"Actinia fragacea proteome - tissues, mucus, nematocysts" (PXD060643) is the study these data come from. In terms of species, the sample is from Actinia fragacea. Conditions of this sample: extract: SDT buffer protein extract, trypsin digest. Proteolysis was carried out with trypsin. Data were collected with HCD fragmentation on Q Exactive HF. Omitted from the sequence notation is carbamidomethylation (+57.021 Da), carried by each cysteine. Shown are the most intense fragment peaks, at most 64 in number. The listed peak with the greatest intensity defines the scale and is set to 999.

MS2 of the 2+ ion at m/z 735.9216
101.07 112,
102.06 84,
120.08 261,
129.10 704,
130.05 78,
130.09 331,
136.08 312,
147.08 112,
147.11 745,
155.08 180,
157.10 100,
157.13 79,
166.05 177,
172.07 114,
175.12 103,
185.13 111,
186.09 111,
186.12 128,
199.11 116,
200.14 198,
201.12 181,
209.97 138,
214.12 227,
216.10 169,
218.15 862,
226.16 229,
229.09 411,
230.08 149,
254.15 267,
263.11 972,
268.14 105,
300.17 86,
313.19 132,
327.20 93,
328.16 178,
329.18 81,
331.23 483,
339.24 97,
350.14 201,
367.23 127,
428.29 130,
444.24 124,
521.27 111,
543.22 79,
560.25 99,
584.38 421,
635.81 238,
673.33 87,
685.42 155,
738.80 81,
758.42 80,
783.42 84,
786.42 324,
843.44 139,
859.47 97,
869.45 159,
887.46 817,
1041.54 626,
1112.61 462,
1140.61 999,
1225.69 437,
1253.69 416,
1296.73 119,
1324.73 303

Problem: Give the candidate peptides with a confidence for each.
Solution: [Gln->pyro-Glu]-QRYELLTPGVIAK [confident, 99%]

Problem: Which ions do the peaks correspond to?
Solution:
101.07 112 immonium Q,
102.06 84 immonium E,
120.08 261 n/a,
129.10 704 y1-H2O,
130.05 78 n/a,
130.09 331 y1-NH3,
136.08 312 immonium Y,
147.08 112 n/a,
147.11 745 y1,
155.08 180 PG internal,
157.10 100 GV internal,
157.13 79 IA-CO internal,
166.05 177 n/a,
172.07 114 n/a,
175.12 103 n/a,
185.13 111 IA internal,
186.09 111 n/a,
186.12 128 n/a,
199.11 116 TP internal,
200.14 198 y2-H2O,
201.12 181 y2-NH3,
209.97 138 n/a,
214.12 227 n/a,
216.10 169 n/a,
218.15 862 y2,
226.16 229 n/a,
229.09 411 n/a,
230.08 149 n/a,
254.15 267 PGV internal,
263.11 972 n/a,
268.14 105 b2,
300.17 86 n/a,
313.19 132 n/a,
327.20 93 n/a,
328.16 178 n/a,
329.18 81 n/a,
331.23 483 y3,
339.24 97 n/a,
350.14 201 n/a,
367.23 127 PGVI internal,
428.29 130 n/a,
444.24 124 b7++,
521.27 111 b9++,
543.22 79 b4-NH3,
560.25 99 b4,
584.38 421 y6,
635.81 238 n/a,
673.33 87 b5,
685.42 155 y7,
738.80 81 n/a,
758.42 80 a6,
783.42 84 n/a,
786.42 324 b6,
843.44 139 n/a,
859.47 97 a7,
869.45 159 b7-H2O,
887.46 817 b7,
1041.54 626 b9,
1112.61 462 a10,
1140.61 999 b10,
1225.69 437 a11,
1253.69 416 b11,
1296.73 119 a12,
1324.73 303 b12

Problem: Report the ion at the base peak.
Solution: It is b10 at m/z 1140.61: the first 10 residues (QRYELLTPGV), charge 1+.

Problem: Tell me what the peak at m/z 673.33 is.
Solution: The signal at m/z 673.33 is annotated b5: the first 5 residues (QRYEL), charge 1+.

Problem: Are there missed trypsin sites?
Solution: Missed sites: 1, after R2.